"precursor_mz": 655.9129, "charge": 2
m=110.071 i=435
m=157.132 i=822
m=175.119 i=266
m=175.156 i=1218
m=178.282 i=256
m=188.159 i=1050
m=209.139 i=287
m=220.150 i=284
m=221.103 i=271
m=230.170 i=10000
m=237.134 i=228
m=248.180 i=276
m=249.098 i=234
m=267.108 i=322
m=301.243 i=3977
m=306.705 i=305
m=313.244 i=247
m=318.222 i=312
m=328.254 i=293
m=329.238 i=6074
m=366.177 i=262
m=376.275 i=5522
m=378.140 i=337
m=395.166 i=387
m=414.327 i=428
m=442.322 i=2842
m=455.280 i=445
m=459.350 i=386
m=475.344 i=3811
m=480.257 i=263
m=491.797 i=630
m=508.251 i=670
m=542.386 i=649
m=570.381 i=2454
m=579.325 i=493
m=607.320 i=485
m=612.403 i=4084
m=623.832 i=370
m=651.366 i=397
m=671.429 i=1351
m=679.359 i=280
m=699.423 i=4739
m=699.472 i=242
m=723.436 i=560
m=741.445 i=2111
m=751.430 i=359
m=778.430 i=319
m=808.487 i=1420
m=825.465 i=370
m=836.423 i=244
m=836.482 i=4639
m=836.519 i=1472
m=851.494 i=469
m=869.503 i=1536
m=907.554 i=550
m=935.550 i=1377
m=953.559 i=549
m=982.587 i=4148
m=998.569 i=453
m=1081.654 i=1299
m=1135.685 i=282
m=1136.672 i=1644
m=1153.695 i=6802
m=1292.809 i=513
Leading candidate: [TMT6plex]-VLQEHVK[TMT6plex] 0.99
Chemical formula: C54[13C]8H105N13[15N]2O15
Theoretical neutral mass: 1309.8124 Da
Intensity explained: 74%
Source protein: Acyl-coenzyme A synthetase ACSM2, mitochondrial (Acsm2, Q8K0L3)
Residues: 527-533
Organism: Mus musculus
Stretches of unproven order: none
Identified fragments: 110.071 H immonium; 209.139 internal HV-CO; 230.170 tag ion; 237.134 internal HV; 249.098 internal EH-H2O; 267.108 internal EH; 301.243 a1; 329.238 b1; 366.177 internal EHV; 376.275 y1; 395.166 internal QEH; 414.327 a2; 442.322 b2; 475.344 y2; 491.797 y6^2; 508.251 internal LQEH; 542.386 a3; 570.381 b3; 612.403 y3; 671.429 a4; 699.423 b4; 723.436 y4-H2O; 741.445 y4; 808.487 a5; 836.482 b5; 851.494 y5-H2O; 869.503 y5; 907.554 a6; 935.550 b6; 982.587 y6

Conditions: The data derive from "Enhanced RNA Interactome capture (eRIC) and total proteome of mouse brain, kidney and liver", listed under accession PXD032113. Species: Mus musculus. Sample conditions: strain: C57BL/6J; genotype: wild type. Proteolytic enzyme: trypsin. The instrument used was Orbitrap Fusion Lumos.